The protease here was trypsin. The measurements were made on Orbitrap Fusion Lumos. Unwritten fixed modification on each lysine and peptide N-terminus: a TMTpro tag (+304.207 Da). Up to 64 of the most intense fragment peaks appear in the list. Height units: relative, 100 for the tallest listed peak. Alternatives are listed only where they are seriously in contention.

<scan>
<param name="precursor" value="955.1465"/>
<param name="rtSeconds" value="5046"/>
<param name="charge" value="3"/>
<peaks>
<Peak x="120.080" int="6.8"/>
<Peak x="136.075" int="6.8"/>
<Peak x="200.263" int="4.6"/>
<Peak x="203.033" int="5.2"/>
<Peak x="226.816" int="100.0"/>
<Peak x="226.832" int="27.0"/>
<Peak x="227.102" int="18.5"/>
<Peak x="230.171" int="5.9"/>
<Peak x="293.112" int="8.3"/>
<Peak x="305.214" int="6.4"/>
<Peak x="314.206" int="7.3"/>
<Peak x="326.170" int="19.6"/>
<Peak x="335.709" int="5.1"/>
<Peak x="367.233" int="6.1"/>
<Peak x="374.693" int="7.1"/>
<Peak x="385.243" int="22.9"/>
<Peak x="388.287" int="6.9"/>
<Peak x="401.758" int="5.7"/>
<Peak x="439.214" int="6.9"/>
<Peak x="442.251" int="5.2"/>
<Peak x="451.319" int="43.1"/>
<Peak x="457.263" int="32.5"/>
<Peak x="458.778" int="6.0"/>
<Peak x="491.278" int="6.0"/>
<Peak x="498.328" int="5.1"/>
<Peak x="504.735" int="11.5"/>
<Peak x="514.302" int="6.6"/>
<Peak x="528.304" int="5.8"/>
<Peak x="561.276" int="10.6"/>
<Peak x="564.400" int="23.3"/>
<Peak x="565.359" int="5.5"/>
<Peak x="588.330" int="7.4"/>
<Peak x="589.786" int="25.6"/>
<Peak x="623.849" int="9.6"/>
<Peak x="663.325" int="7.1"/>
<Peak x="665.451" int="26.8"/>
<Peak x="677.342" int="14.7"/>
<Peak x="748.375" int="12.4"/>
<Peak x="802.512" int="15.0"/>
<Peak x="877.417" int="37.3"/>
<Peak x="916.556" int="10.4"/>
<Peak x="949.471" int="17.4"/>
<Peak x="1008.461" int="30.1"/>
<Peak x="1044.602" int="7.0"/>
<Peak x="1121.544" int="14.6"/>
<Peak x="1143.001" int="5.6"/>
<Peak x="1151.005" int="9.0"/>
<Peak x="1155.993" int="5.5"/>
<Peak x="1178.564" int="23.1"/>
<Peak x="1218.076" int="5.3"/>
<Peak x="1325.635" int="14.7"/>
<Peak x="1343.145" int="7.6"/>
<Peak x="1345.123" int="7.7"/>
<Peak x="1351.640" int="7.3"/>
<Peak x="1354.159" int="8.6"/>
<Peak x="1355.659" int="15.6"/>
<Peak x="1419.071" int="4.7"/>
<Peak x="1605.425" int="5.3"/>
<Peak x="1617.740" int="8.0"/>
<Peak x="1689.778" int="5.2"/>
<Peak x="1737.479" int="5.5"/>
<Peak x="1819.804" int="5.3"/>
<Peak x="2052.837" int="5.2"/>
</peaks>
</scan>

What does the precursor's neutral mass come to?
The neutral mass is 2862.418 Da, from (m/z − 1.00728) × 3.

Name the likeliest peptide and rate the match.
GEGEAEMLGFYEAMQNHTIK (99%)

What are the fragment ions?
immonium F (120.080), immonium Y (136.075), internal YE (293.112), whole tag (305.214), y4(2+) (401.758), y1 (451.319), y5(2+) (458.778), b2 (491.278), y6-17(2+) (514.302), y2 (564.400), y7(2+) (588.330), y8(2+) (623.849), y3 (665.451), b4 (677.342), b5 (748.375), y4 (802.512), b6 (877.417), y5 (916.556), p-17(3+) (949.471), b7 (1008.461), y6 (1044.602), b8 (1121.544), b9 (1178.564), b10 (1325.635), b12 (1617.740), b14 (1819.804)